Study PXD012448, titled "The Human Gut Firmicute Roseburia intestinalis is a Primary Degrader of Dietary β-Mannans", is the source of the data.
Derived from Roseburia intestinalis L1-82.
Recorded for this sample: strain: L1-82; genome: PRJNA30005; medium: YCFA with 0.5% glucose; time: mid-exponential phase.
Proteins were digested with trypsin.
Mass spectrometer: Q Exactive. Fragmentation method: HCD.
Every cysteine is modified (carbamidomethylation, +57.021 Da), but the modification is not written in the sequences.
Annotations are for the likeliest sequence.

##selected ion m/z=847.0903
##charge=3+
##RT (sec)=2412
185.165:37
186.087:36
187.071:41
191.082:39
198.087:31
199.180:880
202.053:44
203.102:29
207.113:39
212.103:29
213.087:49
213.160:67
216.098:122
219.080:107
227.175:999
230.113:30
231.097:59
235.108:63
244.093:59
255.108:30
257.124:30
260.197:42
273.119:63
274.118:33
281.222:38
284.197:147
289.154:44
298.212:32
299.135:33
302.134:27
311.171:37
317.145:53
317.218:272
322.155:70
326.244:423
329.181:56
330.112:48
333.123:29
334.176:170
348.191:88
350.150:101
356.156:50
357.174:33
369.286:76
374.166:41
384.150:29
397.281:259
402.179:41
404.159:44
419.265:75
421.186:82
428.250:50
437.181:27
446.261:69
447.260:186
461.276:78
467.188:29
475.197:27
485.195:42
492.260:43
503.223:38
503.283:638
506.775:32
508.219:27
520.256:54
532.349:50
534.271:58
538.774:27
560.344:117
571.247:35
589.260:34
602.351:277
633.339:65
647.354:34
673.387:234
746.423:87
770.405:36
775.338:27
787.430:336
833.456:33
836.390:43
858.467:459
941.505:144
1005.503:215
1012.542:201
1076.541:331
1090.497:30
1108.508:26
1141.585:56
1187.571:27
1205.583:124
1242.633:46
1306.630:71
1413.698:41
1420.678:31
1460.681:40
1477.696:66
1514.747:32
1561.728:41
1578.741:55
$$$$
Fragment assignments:
* 260.197 = y2
* 317.218 = y3
* 446.261 = y4
* 503.283 = y5
* 602.351 = y6
* 673.387 = y7
* 787.430 = y8
* 858.467 = y9
* 1005.503 = y10
* 1076.541 = y11
* 538.774 = y11^2+
* 1205.583 = y12
* 1306.630 = y13
* 1420.678 = y14
* 1477.696 = y15
* 1578.741 = y16
* 227.175 = b2
* 326.244 = b3
* 397.281 = b4
* 560.344 = b5
* 746.423 = b6
* 833.456 = b7
* 428.250 = y4-H2O
* 770.405 = y8-NH3
* 941.505 = y10-CH4SO
* 1012.542 = y11-CH4SO
* 506.775 = y11-CH4SO^2+
* 1141.585 = y12-CH4SO
* 1187.571 = y12-H2O
* 1242.633 = y13-CH4SO
* 1413.698 = y15-CH4SO
* 1460.681 = y15-NH3
* 1514.747 = y16-CH4SO
* 1561.728 = y16-NH3
* 199.180 = a2
* 369.286 = a4
* 532.349 = a5
* 185.165 = internal-IV-CO
* 186.087 = internal-AN
* 187.071 = internal-GE
* 198.087 = internal-SQ-H2O
* 203.102 = internal-TE-CO
* 207.113 = internal-AY-CO
* 212.103 = internal-QT-H2O
* 213.087 = internal-TE-H2O
* 213.160 = internal-IV
* 216.098 = internal-SQ
* 219.080 = internal-AM[Oxidation]
* 230.113 = internal-QT
* 231.097 = internal-TE
* 235.108 = internal-AY
* 244.093 = internal-GEG
* 255.108 = internal-TGN-H2O
* 257.124 = internal-ANA
* 273.119 = internal-TGN
* 274.118 = internal-WS
* 284.197 = internal-IVA
* 299.135 = internal-SQT-H2O
* 302.134 = internal-TEA
* 317.145 = internal-SQT
* 322.155 = internal-YW-CO
* 333.123 = internal-M[Oxidation]AN
* 334.176 = internal-VAY
* 350.150 = internal-YW
* 357.174 = internal-AVGE
* 374.166 = internal-SQTG
* 402.179 = internal-WSQ
* 404.159 = internal-AM[Oxidation]AN
* 421.186 = internal-AYW
* 437.181 = internal-YWS
* 447.260 = internal-IVAY
* 503.223 = internal-WSQT
* 508.219 = internal-AYWS
* 520.256 = internal-VAYW
Top hit: IIVAYWSQTGNTEAM[Oxidation]ANAVGEGIK
Assignment confidence: 0.99
Modified residues: oxidation on M15
Formula: C111H175N29O37S
Calculated mass: 2538.2424 Da
Error: +2.6 ppm
Intensity explained: 89%
Bond coverage: 21 of 23
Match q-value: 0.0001
Residues whose order the peaks leave open: I23-K24